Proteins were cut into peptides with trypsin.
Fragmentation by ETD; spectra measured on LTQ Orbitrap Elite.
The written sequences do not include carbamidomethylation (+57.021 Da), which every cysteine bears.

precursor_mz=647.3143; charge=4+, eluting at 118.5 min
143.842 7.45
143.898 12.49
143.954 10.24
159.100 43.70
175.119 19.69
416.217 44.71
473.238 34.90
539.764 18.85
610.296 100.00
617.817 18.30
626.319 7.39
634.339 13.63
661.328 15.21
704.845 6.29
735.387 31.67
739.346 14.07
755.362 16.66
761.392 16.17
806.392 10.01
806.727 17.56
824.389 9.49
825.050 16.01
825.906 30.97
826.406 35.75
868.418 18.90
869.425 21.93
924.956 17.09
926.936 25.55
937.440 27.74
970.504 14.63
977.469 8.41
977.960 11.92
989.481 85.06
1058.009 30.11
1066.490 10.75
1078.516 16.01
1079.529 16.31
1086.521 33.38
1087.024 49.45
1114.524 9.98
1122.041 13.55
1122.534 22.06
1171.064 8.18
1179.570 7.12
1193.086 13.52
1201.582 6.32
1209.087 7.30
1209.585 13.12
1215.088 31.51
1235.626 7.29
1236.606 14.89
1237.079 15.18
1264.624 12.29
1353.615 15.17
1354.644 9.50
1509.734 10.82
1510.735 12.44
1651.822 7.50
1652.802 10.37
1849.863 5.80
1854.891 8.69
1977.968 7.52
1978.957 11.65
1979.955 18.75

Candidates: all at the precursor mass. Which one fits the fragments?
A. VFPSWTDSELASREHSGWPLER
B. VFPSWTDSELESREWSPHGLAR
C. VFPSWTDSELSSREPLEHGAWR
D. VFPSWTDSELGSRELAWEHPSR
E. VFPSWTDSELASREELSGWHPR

C - VFPSWTDSELSSREPLEHGAWR. c and z ion matches: 14 for A, 14 for B, 32 for C, 17 for D and 14 for E.

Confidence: 99%
Peak labels: z1+ 159.100, y1+ 175.119, z3+ 416.217, z4+ 473.238, z9++ 539.764, z5+ 610.296, z10++ 617.817, y5+ 626.319, c5+ 634.339, z11++ 661.328, z12++ 704.845, c6+ 735.387, z6+ 739.346, c13++ 755.362, z13++ 761.392, z21+++ 824.389, z14++ 825.906, z14++ isotope 826.406, c15++ 868.418, z15++ 869.425, c16++ 924.956, z16++ 926.936, c8+ 937.440, z17++ 977.469, c17++ 989.481, c18++ 1058.009, c9+ 1066.490, z9+ 1078.516, z9+H+ 1079.529, c19++ 1086.521, c19++ isotope 1087.024, c20++ 1122.041, c20++ isotope 1122.534, c10+ 1179.570, c21++ 1215.088, z10+H+ 1235.626, c12+ 1353.615, c13+ 1509.734, c13+ isotope 1510.735, z14+H+ 1651.822, c17+ 1977.968, c17+ isotope 1978.957, c17+ 2nd isotope 1979.955